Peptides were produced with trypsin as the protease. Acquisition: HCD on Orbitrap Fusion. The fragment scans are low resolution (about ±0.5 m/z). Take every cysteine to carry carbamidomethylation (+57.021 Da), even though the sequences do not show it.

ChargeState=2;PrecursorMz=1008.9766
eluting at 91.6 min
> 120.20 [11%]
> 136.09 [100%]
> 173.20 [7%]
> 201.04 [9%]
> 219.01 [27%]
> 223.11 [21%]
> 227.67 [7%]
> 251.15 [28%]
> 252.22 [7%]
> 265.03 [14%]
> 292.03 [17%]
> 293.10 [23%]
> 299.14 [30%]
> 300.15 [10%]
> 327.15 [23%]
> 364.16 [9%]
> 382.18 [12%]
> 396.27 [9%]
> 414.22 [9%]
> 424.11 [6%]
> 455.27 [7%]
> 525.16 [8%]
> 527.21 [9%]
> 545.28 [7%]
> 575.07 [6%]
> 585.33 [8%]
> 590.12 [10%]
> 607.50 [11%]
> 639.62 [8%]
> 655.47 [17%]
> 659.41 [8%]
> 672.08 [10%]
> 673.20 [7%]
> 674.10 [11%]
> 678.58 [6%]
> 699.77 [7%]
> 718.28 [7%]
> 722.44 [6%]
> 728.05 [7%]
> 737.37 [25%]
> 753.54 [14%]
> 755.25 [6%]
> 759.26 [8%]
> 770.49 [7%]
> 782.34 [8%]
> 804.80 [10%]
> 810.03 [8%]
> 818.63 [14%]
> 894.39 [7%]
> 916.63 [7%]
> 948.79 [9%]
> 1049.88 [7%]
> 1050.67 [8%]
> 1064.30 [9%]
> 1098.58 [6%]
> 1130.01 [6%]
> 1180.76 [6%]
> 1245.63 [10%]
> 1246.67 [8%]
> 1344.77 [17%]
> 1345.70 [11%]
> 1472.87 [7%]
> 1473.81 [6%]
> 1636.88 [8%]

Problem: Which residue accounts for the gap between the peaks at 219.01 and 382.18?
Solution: A gap of 163.17 fits tyrosine (Y), residue mass 163.06.

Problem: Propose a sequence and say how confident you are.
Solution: YEMTPHPIEFVQYYSL
Assignment confidence: 0.99

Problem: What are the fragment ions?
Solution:
m/z 120.20: immonium F
m/z 201.04: y2-H2O
m/z 219.01: y2
m/z 265.03: a2
m/z 293.10: b2
m/z 364.16: y3-H2O
m/z 382.18: y3
m/z 396.27: a3
m/z 424.11: b3
m/z 525.16: b4
m/z 527.21: y4-H2O
m/z 545.28: y4
m/z 755.25: y6-NH3
m/z 759.26: b6
m/z 818.63: b13++
m/z 1098.58: b9
m/z 1245.63: b10
m/z 1246.67: b10 13C
m/z 1344.77: b11
m/z 1345.70: b11 13C
m/z 1472.87: b12
m/z 1473.81: b12 13C

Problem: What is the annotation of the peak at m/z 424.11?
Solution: At m/z 424.11: b3, corresponding to the first 3 residues (YEM), charge 1+.

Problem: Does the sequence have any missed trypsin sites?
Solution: No missed cleavages.